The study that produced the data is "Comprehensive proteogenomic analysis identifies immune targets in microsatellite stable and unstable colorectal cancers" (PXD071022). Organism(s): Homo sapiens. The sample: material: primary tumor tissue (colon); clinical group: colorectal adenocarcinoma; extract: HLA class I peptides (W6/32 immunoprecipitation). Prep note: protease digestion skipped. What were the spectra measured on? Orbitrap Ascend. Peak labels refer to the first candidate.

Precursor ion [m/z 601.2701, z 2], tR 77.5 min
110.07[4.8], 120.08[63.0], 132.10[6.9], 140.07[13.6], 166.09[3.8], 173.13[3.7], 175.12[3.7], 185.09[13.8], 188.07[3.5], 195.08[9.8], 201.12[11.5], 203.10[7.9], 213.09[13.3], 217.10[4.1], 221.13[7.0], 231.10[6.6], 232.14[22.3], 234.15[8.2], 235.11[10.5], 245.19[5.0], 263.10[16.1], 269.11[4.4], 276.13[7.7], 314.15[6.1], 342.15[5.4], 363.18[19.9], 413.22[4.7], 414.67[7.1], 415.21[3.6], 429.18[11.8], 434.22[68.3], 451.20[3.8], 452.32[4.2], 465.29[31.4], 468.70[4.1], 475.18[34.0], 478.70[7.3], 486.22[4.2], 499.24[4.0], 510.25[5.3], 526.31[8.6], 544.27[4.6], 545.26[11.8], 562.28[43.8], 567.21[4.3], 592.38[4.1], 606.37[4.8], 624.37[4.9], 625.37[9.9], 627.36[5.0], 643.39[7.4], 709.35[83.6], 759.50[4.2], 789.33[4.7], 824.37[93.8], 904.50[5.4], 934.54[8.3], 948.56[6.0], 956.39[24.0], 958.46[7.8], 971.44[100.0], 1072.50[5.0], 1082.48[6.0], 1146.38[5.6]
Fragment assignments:
y8	971.44
y7	824.37
y6	709.35
y4	434.22
imm(F)	120.08
y5	562.28
b4-H2O	475.18
y2	232.14
y3	363.18
internal FD	263.10
b2-H2O	213.09
y5-NH3	545.26
internal FD-CO	235.11
a2	203.10
internal FQ	276.13
b2	231.10
y9	1072.50
y8 2+	486.22
y1	175.12
Ranking:
#1 ETFDFQAMGR [99%]
Mods: none
Monoisotopic mass: 1200.5234 Da
Precursor mass error: +1.9 ppm
Explained intensity: 65%
Backbone bonds with an ion: 9 of 9
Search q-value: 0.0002
From protein: Cytoplasmic dynein 1 heavy chain 1 (DYNC1H1, Q14204)
Protein positions: 1934-1943
Protein's organism: Homo sapiens